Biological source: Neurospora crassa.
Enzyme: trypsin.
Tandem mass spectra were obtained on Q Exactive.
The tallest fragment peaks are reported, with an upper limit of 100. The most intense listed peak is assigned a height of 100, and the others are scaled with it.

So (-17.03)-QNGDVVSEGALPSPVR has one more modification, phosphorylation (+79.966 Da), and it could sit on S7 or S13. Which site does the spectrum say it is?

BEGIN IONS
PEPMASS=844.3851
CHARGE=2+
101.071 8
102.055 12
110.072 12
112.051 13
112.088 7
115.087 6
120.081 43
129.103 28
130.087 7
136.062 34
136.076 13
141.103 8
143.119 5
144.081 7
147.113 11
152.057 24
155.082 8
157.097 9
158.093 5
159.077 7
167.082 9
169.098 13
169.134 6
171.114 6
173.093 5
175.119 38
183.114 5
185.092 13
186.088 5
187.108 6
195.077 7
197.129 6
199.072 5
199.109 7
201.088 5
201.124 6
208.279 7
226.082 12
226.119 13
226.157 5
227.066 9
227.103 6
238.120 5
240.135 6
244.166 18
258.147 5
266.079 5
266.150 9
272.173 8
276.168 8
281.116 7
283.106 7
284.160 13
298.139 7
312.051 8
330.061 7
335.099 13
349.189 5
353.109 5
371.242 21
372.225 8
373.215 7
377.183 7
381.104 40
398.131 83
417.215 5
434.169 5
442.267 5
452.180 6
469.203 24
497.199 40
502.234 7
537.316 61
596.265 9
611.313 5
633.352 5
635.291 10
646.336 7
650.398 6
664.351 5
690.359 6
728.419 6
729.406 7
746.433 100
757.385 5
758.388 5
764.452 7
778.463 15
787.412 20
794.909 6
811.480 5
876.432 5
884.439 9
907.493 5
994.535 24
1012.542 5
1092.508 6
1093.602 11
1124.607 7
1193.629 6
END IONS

There is a fit between y5 at 635.291 and y8 at 876.432 and S13, and none between y5 at 635.291 and y8 at 876.432 and S7. The residue carrying it is S13: (-17.03)-QNGDVVSEGALPS(+79.97)PVR.

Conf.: firm, 99%
Annotated peaks: 398.131 [b4] | 537.316 [y5-H3PO4] | 381.104 [b4-NH3] | 497.199 [b5] | 175.119 [y1] | 994.535 [y10-H3PO4] | 469.203 [a5] | 371.242 [y3] | 778.463 [y8-H3PO4] | 102.055 [imm(E)] | 226.082 [b2] | 1093.602 [y11-H3PO4] | 635.291 [y5] | 596.265 [b6] | 101.071 [imm(Q)] | 283.106 [b3] | 112.088 [imm(R-NH3)] | 650.398 [y6-H3PO4] | 1092.508 [y10] | 907.493 [y9-H3PO4] | 158.093 [y1-NH3] | 876.432 [y8] | 266.079 [b3-NH3]